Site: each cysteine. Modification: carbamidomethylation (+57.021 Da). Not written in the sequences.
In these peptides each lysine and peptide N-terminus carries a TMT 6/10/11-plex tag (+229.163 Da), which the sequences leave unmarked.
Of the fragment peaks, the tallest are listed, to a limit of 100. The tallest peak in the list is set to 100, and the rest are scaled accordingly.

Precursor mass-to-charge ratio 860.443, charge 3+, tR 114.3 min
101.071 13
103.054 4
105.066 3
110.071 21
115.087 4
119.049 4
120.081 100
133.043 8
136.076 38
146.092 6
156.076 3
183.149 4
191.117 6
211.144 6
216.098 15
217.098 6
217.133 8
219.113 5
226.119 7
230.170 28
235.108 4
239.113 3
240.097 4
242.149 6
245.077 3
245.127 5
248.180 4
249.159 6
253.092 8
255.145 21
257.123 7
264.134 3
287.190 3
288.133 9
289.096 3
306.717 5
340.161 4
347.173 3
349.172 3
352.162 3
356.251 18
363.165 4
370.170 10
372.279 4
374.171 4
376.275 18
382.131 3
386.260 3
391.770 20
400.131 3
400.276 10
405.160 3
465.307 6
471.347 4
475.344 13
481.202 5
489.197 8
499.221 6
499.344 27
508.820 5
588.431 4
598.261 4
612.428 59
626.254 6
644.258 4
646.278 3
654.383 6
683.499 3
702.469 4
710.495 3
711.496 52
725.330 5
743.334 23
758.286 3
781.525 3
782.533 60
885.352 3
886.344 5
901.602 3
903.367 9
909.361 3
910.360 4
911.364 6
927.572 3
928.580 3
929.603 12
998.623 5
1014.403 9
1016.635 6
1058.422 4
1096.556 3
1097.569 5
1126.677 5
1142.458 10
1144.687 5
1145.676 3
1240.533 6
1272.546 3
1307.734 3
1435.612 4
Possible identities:
1. GLVLVAFSQYLQQCPFEDHV (confidence 99%)
Explained intensity: 73%
Backbone bonds with an ion: 15 of 19
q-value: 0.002
Organism: Canis lupus
Neutral mass: 2578.307 Da
Peptide ends: one end was not made by the enzyme
Order taken from the database: Y10-Q13, H19-V20
Peak annotations: y2 = 255.145; y3 = 370.170; y4 = 499.221; y5 = 646.278; y6 = 743.334; y7 = 903.367; y11 = 1435.612; b1 = 287.190; b2 = 400.276; b3 = 499.344; b4 = 612.428; b5 = 711.496; b6 = 782.533; b7 = 929.603; b8 = 1016.635; b9 = 1144.687; y3-H2O = 352.162; y4-H2O = 481.202; y6-H2O = 725.330; y6-H2O(2+) = 363.165; y7-H2O = 885.352; y8-NH3 = 1014.403; y9-NH3 = 1142.458; b8-H2O = 998.623; b9-H2O = 1126.677; a2 = 372.279; a3 = 471.347; a5 = 683.499; a7 = 901.602; int. AF-CO = 191.117; int. SQ = 216.098; int. FS-H2O = 217.098; int. PF-CO = 217.133; int. AF = 219.113; int. FS = 235.108; int. LQ = 242.149; int. ED = 245.077; int. PF = 245.127; int. DH = 253.092; int. QQ = 257.123; int. QC = 289.096; int. PFE = 374.171; int. CPF = 405.160; int. PFED = 489.197; int. PFEDH = 626.254; Imm-Q = 101.071; Imm-H = 110.071; Imm-F = 120.081; Imm-C(cam) = 133.043; Imm-Y = 136.076; intact tag = 230.170

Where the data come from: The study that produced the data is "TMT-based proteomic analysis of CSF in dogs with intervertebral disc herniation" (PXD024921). The sample is from Canis lupus familiaris. Conditions of this sample: material: cerebrospinal fluid; multiplexed groups: intervertebral disc herniation and healthy control, with pooled internal standard. Protein cleavage by trypsin. Instrument | Q Exactive Plus.